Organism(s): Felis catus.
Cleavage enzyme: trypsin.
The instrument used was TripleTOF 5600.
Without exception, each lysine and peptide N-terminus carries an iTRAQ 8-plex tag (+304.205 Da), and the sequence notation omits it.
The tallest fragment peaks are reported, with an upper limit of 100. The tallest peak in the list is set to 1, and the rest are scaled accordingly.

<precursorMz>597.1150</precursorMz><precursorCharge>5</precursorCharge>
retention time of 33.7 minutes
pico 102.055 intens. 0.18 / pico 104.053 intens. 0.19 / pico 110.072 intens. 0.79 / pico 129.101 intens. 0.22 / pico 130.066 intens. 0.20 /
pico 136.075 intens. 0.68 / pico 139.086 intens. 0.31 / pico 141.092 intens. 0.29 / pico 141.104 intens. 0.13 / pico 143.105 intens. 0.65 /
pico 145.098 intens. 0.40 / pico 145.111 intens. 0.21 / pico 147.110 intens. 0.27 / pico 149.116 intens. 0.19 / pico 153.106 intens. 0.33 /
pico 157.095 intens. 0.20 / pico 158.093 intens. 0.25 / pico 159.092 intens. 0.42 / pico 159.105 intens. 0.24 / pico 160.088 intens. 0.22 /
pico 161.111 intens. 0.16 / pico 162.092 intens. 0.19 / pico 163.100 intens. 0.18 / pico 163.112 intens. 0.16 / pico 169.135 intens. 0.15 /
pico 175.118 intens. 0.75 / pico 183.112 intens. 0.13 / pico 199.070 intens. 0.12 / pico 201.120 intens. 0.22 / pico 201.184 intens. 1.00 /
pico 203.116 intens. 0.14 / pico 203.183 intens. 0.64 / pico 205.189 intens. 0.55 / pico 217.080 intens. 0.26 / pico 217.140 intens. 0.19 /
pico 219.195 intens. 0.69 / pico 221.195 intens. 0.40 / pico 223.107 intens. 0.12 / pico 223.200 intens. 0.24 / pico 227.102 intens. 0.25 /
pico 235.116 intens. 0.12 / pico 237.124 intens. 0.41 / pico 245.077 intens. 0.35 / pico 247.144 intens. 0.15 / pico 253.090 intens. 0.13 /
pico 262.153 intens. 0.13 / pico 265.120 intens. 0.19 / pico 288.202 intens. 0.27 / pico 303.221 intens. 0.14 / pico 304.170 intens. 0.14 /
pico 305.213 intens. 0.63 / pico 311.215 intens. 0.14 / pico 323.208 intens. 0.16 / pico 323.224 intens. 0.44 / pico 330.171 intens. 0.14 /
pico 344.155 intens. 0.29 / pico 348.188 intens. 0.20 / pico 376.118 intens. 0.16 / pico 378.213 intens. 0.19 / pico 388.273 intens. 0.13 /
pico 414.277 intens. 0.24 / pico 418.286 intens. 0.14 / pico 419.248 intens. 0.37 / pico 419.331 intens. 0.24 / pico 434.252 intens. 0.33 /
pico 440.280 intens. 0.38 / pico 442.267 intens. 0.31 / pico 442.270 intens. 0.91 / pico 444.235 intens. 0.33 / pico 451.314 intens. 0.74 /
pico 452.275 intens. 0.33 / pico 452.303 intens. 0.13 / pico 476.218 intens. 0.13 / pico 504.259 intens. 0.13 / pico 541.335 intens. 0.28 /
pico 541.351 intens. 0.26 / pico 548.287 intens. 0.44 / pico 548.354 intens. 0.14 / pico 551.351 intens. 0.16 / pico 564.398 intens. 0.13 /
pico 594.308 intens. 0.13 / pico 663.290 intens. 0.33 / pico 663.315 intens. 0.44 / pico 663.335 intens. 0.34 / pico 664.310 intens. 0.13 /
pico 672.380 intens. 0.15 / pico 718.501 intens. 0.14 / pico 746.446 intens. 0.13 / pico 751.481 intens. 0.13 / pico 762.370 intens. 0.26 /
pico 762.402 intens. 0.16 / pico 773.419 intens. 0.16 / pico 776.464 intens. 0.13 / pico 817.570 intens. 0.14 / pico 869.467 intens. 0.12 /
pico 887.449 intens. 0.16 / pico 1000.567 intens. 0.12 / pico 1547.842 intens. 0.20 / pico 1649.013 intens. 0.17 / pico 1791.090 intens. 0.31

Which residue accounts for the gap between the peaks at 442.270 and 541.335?
Observed difference: 99.065. Matching residue: valine (V). Residue mass: 99.068.

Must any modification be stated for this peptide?
Negative.

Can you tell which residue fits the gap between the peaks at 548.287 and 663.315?
That is a gap of 115.028, so it matches aspartate (D) (residue mass 115.027).

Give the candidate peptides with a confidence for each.
- HVMTRLGEKLSDDEVDEMIR (0.99)

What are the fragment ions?
y1 at 175.118 | y2 at 288.202 | y3 at 419.248 | y4 at 548.287 | y5 at 663.315 | y6 at 762.370 | b1 at 442.270 | b2 at 541.335 | b3 at 672.380 | b4 at 773.419 | y1-NH3 at 158.093 | b4-H2O^2 at 378.213 | a1 at 414.277 | int DEM at 376.118 | immonium E at 102.055 | immonium M at 104.053 | immonium H at 110.072 | whole tag at 305.213

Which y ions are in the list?
y1, y2, y3, y4, y5 and y6.

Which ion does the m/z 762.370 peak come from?
The m/z 762.370 peak is y6, meaning the last 6 residues (VDEMIR), charge 1+.